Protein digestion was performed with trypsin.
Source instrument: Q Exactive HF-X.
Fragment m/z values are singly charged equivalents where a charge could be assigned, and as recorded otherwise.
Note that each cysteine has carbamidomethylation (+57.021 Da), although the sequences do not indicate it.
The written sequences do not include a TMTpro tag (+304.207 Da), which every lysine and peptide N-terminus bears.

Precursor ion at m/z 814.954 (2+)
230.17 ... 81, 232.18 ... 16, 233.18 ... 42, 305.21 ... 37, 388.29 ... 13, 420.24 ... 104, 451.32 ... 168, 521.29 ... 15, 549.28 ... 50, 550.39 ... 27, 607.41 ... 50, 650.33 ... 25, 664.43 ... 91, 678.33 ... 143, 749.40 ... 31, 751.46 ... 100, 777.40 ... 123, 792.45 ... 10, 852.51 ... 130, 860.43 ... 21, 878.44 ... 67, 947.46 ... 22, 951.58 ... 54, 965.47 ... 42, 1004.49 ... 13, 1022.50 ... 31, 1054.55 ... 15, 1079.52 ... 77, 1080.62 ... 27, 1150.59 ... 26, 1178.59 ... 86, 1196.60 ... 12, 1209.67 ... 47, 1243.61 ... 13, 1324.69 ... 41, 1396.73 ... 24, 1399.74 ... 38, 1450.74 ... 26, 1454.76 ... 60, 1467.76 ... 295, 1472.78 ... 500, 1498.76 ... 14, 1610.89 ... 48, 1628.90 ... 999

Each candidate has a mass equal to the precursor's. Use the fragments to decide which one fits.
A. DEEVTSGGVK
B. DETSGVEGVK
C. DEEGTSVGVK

Answer: A, DEEVTSGGVK.

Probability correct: 0.99
Assignments: 451.32 [y1], 550.39 [y2], 607.41 [y3], 664.43 [y4], 751.46 [y5], 852.51 [y6], 951.58 [y7], 1080.62 [y8], 1209.67 [y9], 420.24 [b1], 549.28 [b2], 678.33 [b3], 777.40 [b4], 878.44 [b5], 965.47 [b6], 1022.50 [b7], 1079.52 [b8], 1178.59 [b9], 860.43 [b5-H2O], 947.46 [b6-H2O], 1004.49 [b7-H2O], 521.29 [a2], 650.33 [a3], 749.40 [a4], 1150.59 [a9], 1628.90 [precursor], 305.21 [cleaved tag]